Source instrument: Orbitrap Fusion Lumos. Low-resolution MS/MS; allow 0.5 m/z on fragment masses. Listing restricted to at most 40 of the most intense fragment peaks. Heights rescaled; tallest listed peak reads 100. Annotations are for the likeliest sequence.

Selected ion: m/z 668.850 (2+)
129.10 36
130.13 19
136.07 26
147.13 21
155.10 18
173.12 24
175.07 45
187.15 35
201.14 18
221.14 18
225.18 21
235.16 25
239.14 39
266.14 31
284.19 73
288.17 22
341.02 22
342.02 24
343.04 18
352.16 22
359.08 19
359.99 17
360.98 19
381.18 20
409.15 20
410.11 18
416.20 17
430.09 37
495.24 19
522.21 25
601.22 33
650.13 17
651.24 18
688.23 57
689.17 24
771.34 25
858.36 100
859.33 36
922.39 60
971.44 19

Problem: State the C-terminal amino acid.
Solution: Arginine (R)

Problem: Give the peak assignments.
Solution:
| m/z | ion |
|---|---|
| 175.07 | y1 |
| 288.17 | y2 |
| 416.20 | y3 |
| 601.22 | y5 |
| 688.23 | y6 |
| 922.39 | y8 |
| 201.14 | b2 |
| 409.15 | y7-H2O^2 |
| 284.19 | b3-H2O |
| 173.12 | a2 |
| 689.17 | y6 isotope |

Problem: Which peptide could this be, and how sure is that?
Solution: LSTLSM[Oxidation]SGQQLR - 99%

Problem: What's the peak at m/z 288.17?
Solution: The annotation at m/z 288.17 is y2, which stands for the last 2 residues (LR), charge 1+.